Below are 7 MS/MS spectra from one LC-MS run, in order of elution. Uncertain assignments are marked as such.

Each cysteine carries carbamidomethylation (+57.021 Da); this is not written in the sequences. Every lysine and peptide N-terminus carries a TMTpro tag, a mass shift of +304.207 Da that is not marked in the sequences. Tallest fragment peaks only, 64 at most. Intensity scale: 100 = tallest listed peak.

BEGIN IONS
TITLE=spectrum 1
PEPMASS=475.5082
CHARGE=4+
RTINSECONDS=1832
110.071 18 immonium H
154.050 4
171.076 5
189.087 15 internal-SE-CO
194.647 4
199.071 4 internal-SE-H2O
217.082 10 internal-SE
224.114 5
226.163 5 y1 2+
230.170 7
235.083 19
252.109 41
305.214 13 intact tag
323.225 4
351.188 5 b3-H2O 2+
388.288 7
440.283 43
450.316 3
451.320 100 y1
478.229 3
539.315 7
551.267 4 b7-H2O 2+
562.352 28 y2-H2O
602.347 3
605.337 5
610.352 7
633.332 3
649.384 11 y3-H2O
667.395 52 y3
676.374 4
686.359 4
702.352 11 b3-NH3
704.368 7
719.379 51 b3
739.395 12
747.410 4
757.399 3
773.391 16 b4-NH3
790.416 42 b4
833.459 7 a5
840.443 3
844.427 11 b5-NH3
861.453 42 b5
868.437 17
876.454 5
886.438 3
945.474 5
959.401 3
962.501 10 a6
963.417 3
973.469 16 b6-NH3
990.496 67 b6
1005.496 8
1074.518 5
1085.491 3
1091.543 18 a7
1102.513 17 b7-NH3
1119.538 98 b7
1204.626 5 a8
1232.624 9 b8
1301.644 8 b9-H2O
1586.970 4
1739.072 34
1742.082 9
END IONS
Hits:
1. NHYAAEEISEK, very strong
Formula: C71[13C]14H133N17[15N]4O27 | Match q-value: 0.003 | Protein: Spectrin beta chain, non-erythrocytic 2 (Sptbn2, Q9QWN8) | Location: 1977-1987

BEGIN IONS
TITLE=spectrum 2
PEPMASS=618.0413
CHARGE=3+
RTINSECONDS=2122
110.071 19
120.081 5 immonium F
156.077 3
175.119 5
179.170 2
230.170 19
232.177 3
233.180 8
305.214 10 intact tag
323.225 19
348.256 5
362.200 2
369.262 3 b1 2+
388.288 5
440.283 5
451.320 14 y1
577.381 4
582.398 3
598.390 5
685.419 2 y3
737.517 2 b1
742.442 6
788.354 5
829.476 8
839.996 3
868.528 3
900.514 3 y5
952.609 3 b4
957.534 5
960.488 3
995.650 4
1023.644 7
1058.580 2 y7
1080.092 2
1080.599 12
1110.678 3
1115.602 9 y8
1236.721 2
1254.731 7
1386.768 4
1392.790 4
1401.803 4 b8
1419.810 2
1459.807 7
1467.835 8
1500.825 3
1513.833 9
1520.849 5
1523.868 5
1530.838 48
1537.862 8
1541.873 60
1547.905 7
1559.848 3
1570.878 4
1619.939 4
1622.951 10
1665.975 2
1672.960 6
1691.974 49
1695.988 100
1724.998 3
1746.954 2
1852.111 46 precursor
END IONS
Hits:
1. KGASQSFSK, moderate
2. KGASQSSFK, very weak
These differ by one swap of neighbours.

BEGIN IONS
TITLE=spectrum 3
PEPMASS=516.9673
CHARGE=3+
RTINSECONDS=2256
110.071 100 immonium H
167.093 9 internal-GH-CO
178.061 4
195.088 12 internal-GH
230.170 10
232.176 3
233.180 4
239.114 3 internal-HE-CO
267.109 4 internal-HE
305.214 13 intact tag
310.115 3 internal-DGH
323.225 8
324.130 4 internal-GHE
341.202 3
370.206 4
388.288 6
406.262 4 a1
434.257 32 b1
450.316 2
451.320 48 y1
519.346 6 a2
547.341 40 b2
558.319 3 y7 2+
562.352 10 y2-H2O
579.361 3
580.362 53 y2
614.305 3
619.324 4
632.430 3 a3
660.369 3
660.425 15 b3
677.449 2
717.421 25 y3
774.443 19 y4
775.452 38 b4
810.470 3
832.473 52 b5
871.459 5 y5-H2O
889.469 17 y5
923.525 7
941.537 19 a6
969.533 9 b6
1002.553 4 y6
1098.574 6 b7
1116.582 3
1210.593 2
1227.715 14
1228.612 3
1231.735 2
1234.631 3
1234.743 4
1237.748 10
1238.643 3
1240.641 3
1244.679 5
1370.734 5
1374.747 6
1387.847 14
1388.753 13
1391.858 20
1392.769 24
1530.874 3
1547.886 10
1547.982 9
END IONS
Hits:
1. ELIDGHEK, very strong
Formula: C56[13C]14H115N13[15N]4O21 | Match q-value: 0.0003

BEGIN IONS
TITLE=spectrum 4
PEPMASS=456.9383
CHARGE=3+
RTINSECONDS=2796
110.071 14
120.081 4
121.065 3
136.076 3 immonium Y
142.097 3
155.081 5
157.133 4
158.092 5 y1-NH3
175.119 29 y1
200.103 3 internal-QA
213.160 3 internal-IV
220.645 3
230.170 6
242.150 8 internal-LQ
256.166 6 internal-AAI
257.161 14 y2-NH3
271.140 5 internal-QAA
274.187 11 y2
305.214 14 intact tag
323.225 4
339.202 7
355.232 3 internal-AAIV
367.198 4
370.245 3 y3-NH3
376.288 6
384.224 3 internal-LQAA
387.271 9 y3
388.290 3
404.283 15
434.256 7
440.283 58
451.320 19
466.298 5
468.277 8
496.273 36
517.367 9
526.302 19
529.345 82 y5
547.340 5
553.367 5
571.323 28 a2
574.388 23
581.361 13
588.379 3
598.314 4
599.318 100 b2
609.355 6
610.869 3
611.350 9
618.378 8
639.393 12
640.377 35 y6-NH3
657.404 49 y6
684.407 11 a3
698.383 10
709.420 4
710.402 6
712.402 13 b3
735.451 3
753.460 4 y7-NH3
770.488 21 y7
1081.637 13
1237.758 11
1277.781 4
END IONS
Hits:
1. MYLQAAIVR, very strong
Formula: C56[13C]7H106N14[15N]2O15S | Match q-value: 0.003 | Protein: Cullin 2 (Cul2, D4A0H4) | Location: 678-686

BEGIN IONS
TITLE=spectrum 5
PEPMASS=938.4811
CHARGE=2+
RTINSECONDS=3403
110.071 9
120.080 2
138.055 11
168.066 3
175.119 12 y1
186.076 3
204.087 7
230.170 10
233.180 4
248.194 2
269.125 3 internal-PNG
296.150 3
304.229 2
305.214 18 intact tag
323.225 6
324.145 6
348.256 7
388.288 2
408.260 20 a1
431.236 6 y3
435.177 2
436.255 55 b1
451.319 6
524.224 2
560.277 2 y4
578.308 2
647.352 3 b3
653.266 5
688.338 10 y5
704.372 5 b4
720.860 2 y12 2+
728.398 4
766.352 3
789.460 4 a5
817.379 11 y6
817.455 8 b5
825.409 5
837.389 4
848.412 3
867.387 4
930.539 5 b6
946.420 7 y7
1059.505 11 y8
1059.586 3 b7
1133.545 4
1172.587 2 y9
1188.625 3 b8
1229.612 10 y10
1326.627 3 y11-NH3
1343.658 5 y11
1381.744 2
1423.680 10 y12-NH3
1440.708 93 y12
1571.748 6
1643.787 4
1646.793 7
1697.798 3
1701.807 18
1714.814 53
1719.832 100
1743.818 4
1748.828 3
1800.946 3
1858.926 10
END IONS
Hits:
1. MPNGILEEQEQQR, very strong
Formula: C72[13C]7H131N21[15N]2O27S | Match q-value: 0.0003 | Protein: Receptor-type tyrosine-protein phosphatase epsilon (Ptpre, B2GV87) | Location: 85-97

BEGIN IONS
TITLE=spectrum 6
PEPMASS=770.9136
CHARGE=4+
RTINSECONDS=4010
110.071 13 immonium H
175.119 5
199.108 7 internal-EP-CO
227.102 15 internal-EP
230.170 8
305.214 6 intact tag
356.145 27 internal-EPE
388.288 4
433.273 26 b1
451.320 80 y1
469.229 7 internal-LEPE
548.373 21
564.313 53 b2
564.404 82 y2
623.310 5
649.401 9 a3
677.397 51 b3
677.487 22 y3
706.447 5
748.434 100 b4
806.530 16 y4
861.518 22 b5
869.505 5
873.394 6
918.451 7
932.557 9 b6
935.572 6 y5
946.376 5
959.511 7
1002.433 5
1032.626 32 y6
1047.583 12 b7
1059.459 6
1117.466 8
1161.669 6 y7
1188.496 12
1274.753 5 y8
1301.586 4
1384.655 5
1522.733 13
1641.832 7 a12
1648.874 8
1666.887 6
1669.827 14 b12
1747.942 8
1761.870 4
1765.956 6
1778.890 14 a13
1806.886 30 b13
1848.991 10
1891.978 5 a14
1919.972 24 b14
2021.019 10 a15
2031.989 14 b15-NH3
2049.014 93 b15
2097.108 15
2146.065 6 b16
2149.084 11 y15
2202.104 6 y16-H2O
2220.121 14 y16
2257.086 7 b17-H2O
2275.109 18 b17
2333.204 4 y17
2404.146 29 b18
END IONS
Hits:
1. QMIAIADENQNHHLEPEEILK, very strong
Formula: C122[13C]14H220N32[15N]4O42S | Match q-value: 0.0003 | Protein: 45 kDa calcium-binding protein (Sdf4, Q91ZS3) | Location: 320-340

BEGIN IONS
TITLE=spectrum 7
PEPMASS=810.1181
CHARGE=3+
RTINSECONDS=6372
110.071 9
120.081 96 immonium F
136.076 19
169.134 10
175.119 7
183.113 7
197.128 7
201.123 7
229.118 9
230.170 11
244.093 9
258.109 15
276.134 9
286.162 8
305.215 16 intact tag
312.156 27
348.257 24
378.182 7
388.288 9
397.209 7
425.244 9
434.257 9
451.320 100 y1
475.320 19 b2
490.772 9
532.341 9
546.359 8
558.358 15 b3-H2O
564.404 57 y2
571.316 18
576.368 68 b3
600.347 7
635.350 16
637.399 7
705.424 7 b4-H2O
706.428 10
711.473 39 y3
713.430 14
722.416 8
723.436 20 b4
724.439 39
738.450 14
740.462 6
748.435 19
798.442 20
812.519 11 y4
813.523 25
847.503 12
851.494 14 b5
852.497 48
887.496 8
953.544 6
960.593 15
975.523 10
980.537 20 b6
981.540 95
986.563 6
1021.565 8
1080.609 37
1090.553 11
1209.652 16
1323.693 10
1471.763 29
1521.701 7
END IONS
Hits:
1. GLTFQEVENFFTFLK, very strong
Formula: C104[13C]14H176N20[15N]4O30 | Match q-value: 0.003

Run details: The sample was prepared from Rattus norvegicus. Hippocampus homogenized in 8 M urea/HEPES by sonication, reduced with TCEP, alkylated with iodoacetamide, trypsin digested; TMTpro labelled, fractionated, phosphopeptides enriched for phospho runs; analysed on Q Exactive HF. Sample details: material: hippocampus; time: young adult (8 weeks old at start); tmt mix: ethanol gavage and water gavage rats; fraction: 18. The protein sample was treated with trypsin for digestion. Spectrometer: Q Exactive HF.